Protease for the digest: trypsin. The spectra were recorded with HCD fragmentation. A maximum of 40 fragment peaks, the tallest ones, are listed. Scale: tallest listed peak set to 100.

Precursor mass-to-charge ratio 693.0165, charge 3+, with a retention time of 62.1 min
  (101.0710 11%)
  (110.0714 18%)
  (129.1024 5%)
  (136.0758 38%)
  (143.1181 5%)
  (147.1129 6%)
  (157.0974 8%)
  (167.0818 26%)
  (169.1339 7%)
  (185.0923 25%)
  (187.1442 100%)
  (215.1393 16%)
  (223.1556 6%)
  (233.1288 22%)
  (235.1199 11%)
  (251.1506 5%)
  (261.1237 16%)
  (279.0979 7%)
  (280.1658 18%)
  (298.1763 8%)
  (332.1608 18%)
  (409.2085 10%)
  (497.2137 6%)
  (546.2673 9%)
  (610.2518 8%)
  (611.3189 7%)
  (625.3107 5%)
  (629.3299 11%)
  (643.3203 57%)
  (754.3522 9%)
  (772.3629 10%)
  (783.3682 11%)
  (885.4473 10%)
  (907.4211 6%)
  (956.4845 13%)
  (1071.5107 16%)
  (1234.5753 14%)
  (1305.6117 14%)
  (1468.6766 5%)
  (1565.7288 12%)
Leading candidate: TLPSLPYAYDALEPHFDK
Confidence: 0.99
Other contenders: -
PTMs: none
Theoretical neutral mass: 2076.0204 Da
Precursor error: +3.5 ppm
Bond coverage: 13 of 17
Observed mass: 2076.028 Da
Termini: one end was not made by the enzyme
Stretches of unproven order: T1-L2, P3-L5, F16-D17
Interpreted peaks:
  (101.0710 11%) = unassigned
  (110.0714 18%) = imm. H
  (129.1024 5%) = y1-18
  (136.0758 38%) = imm. Y
  (143.1181 5%) = unassigned
  (147.1129 6%) = y1
  (157.0974 8%) = int. PS-28
  (167.0818 26%) = int. PS-18
  (169.1339 7%) = unassigned
  (185.0923 25%) = int. PS
  (187.1442 100%) = a2
  (215.1393 16%) = b2
  (223.1556 6%) = unassigned
  (233.1288 22%) = int. PY-28
  (235.1199 11%) = int. PH
  (251.1506 5%) = unassigned
  (261.1237 16%) = int. PY
  (279.0979 7%) = int. YD
  (280.1658 18%) = int. LPS-18
  (298.1763 8%) = int. LPS
  (332.1608 18%) = int. PYA
  (409.2085 10%) = y3
  (497.2137 6%) = int. PHFD
  (546.2673 9%) = y4
  (610.2518 8%) = int. PYAYD
  (611.3189 7%) = unassigned
  (625.3107 5%) = y5-18
  (629.3299 11%) = int. PSLPYA
  (643.3203 57%) = y5
  (754.3522 9%) = y6-18
  (772.3629 10%) = y6
  (783.3682 11%) = y13^2
  (885.4473 10%) = y7
  (907.4211 6%) = unassigned
  (956.4845 13%) = y8
  (1071.5107 16%) = y9
  (1234.5753 14%) = y10
  (1305.6117 14%) = y11
  (1468.6766 5%) = y12
  (1565.7288 12%) = y13